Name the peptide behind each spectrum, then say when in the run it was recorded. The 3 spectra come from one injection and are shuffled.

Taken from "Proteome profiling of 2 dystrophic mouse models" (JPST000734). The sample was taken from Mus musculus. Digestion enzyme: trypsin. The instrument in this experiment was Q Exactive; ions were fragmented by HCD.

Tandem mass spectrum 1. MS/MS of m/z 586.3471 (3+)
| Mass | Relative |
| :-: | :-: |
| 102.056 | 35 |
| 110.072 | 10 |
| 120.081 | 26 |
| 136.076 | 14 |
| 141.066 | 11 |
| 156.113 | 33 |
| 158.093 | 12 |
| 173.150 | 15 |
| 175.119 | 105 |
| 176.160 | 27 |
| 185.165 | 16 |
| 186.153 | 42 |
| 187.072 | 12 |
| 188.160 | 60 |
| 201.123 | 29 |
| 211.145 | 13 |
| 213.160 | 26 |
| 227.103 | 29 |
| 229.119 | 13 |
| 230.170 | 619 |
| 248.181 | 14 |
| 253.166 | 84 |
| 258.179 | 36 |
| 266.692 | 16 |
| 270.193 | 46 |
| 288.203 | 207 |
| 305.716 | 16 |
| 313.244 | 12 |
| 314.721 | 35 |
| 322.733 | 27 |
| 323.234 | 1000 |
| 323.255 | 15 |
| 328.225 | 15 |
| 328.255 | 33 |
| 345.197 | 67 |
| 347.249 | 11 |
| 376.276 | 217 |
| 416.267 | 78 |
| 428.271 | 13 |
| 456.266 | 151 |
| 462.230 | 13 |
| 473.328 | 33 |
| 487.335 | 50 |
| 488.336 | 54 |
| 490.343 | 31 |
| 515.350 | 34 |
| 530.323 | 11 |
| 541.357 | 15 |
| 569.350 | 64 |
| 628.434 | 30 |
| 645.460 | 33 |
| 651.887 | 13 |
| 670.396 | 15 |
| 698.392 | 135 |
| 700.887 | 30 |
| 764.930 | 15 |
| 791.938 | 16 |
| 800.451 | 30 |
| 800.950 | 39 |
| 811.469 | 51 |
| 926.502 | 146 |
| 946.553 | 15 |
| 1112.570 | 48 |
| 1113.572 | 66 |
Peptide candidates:
  [+229.1629]-PEIELDADLRK[+229.1629], firm
Peak labels:
323.234  y3(2+)
230.170  tag ion
376.276  y1
456.266  b2
926.502  b6
698.392  b4
416.267  y5(2+)
1113.572  b8 isotope
569.350  b3
811.469  b5
1112.570  b8
270.193  int(LR)
258.179  y2-NH3(2+)
314.721  y3-NH3(2+)
102.056  E immonium
515.350  y2-NH3
645.460  y3
628.434  y3-NH3
201.123  int(LD-CO)
266.692  y2(2+)
670.396  a4
946.553  y6
541.357  a3
428.271  a2
229.119  int(LD)
187.072  int(DA)
530.323  y7(2+)
Recorded at 43.1 min

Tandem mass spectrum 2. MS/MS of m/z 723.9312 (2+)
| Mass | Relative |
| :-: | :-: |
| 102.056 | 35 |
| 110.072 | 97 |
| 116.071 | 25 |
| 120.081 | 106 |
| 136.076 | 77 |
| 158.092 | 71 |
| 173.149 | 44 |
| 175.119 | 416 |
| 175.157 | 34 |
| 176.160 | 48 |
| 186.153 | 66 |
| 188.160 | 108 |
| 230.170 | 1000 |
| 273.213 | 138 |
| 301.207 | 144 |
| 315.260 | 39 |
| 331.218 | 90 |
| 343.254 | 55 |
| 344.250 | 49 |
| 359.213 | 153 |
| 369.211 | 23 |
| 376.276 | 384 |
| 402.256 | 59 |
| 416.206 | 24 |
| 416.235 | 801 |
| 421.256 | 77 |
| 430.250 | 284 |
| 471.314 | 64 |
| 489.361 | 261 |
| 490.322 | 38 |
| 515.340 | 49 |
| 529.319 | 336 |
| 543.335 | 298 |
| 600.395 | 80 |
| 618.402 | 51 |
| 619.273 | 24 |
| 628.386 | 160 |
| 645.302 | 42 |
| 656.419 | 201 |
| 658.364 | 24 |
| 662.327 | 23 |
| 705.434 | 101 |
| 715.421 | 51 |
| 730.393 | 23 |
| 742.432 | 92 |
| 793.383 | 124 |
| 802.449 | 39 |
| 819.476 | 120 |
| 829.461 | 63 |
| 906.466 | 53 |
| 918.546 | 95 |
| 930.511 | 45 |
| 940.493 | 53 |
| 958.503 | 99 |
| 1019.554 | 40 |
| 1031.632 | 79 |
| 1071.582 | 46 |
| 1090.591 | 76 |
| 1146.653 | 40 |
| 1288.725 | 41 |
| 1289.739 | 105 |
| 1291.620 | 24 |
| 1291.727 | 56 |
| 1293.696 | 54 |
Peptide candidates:
  [+229.1629]-ADLVNSELK[+229.1629], firm
Peak labels:
230.170  tag ion
416.235  b2
376.276  y1
529.319  b3
489.361  y2
628.386  b4
301.207  b1
273.213  a1
819.476  y5
705.434  y4
958.503  b7
918.546  y6
742.432  b5
600.395  y3-H2O
1031.632  y7
829.461  b6
940.493  b7-H2O
618.402  y3
715.421  parent-NH3(2+)
1071.582  b8
930.511  a7
1146.653  y8
802.449  y5-NH3
102.056  E immonium
Recorded at 41.8 min

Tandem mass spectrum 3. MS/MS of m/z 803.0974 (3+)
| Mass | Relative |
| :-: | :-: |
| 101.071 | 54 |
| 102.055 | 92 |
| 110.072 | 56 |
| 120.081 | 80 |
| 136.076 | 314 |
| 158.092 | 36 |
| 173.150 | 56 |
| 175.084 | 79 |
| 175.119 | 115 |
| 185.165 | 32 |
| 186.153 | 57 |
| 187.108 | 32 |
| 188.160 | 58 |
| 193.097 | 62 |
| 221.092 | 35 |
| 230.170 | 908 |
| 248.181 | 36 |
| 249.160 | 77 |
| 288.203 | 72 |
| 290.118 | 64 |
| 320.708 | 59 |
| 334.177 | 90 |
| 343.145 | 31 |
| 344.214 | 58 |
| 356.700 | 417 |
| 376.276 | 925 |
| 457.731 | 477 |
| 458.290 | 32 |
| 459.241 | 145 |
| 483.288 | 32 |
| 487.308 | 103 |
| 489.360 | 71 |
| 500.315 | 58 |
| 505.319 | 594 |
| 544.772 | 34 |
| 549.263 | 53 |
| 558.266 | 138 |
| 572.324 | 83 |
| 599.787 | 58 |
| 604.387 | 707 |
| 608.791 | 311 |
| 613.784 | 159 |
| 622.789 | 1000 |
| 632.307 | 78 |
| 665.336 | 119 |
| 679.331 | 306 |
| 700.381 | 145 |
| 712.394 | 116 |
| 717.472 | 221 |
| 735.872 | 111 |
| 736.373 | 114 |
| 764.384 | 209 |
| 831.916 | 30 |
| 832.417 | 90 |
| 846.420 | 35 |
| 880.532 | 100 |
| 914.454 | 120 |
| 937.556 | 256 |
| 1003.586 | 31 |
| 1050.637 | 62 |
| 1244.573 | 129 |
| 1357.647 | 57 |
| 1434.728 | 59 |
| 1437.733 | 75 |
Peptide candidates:
  [+229.1629]-NRPDSDGGSEIIGYIVEK[+229.1629], good
Peak labels:
622.789  b10(2+)
376.276  y1
230.170  tag ion
604.387  y3
505.319  y2
457.731  b6(2+)
356.700  b4(2+)
136.076  Y immonium
679.331  b11(2+)
937.556  y6
717.472  y4
764.384  b13(2+)
613.784  b10-H2O(2+)
558.266  b9(2+)
1244.573  b10
914.454  b6
712.394  b4
736.373  b12(2+) isotope
735.872  b12(2+)
487.308  y2-H2O
880.532  y5
102.055  E immonium
334.177  int(IGY)
1050.637  y7
193.097  int(GY-CO)
344.214  b1
500.315  b2
1357.647  b11
549.263  b9-H2O(2+)
221.092  int(GY)
483.288  b2-NH3
Recorded at 48.7 min